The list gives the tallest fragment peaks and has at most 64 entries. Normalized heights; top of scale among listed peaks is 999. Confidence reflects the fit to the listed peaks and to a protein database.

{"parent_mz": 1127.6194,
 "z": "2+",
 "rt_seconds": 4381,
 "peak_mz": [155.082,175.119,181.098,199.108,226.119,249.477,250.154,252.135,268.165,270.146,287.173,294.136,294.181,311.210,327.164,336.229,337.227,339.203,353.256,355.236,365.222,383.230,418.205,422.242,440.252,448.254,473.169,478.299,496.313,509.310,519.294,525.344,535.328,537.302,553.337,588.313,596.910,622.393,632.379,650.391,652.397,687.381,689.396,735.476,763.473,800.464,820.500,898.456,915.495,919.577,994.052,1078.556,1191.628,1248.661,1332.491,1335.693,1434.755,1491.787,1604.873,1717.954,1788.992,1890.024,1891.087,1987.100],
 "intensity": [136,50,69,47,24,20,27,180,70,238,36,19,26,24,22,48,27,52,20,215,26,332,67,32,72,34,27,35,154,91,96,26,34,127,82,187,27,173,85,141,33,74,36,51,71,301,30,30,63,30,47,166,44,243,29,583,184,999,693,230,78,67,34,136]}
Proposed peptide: GPLPTAIIGVSGIYDLVGLNER
How sure: 90%
Elemental formula: C102H168N26O31 | Precursor mass error: -5.6 ppm | Intensity explained: 91% | Cleavages seen: 18 of 21 | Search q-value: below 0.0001 | Protein match: Kynurenine formamidase (FUG_LOCUS122243, A0A2H3HJ53) | Protein's organism: Gibberella zeae | Precursor neutral mass: 2253.224 Da
Fragment annotation:
ion	m/z
y14	1491.787
y15	1604.873
y12	1335.693
internal LPTA	383.230
y7	800.464
y11	1248.661
internal PTA	270.146
y16	1717.954
internal AIIG	355.236
y5	588.313
y13	1434.755
internal PTA-H2O	252.135
a7	622.393
y9	1078.556
internal PTAII	496.313
b7	650.391
y19	1987.100
b2	155.082
b6	537.302
b6-H2O	519.294
a6	509.310
b7-H2O	632.379
internal PTAIIG	553.337
y17	1788.992
y6	687.381
b8	763.473
b3	268.165
internal PT-H2O	181.098
y3	418.205
y18	1890.024
y8	915.495
a8	735.476
y1	175.119
internal PT	199.108
y19++	994.052
y10	1191.628
b5-H2O	448.254
b9	820.500
b10	919.577
y8-NH3	898.456
b3-H2O	250.154
a4	337.227
b4	365.222

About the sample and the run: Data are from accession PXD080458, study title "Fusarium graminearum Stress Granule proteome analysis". The specimen is from Fusarium graminearum. The sample: extract: stress granule-enriched fraction. The peptides come from proteins digested with trypsin. Acquired on Q Exactive.